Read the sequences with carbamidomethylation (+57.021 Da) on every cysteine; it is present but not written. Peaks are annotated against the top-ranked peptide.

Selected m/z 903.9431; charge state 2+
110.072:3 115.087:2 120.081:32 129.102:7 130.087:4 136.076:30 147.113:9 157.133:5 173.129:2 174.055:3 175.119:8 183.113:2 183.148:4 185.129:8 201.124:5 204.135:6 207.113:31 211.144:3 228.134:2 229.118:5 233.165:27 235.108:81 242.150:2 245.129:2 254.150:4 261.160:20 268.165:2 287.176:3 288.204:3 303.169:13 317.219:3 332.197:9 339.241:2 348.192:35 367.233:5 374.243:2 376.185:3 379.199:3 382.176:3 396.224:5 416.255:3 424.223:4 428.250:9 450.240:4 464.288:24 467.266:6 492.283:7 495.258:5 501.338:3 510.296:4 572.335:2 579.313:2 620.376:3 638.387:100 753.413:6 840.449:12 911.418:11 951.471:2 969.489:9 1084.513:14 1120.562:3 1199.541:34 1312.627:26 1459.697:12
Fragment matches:
| m/z | ion |
|---|---|
| 147.11 | y1+ +K |
| 428.25 | y4+ +D[Dehydrated]AL |
| 638.39 | y6+ +PL |
| 753.41 | y7+ +D |
| 840.45 | y8+ +S |
| 969.49 | y9+ +E |
| 1084.51 | y10+ +D |
| 1199.54 | y11+ +D |
| 1312.63 | y12+ +L |
| 1459.70 | y13+ +F |
| 235.11 | b2+ +YA |
| 348.19 | b3+ +L |
| 495.26 | b4+ +F |
| 129.10 | y1-H2O+ |
| 130.09 | y1-NH3+ |
| 620.38 | y6-H2O+ |
| 951.47 | y9-H2O+ |
| 207.11 | a2+ |
| 467.27 | a4+ |
| 157.13 | AL-CO internal |
| 183.15 | PL-CO internal |
| 185.13 | AL internal |
| 201.12 | LD-CO internal |
| 211.14 | PL internal |
| 229.12 | LD internal |
| 233.17 | LF-CO internal |
| 261.16 | LF internal |
| 332.20 | ALF internal |
| 374.24 | LFL internal |
| 376.19 | FLD internal |
| 379.20 | PLD[Dehydrated]A internal |
| 492.28 | PLD[Dehydrated]AL internal |
| 120.08 | imm(F) |
| 136.08 | imm(Y) |
Interpretation: YALFLDDESDPLD[Dehydrated]ALK
Est. probability: 85%
Bond coverage: 11 of 15 | Neutral mass: 1805.872 Da

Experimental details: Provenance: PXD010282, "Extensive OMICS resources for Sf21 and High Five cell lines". Species in the dataset: Spodoptera frugiperda and Trichoplusia ni. Experimental condition: strain: Sf21; material: cells; extract: tryptic peptides, high pH reversed-phase prefractionated; method: MaxQuant Andromeda peak list, HCD FTMS. Digested with trypsin. Peaks come from MaxQuant's processed lists, in which most multiply charged fragments are given as 1+.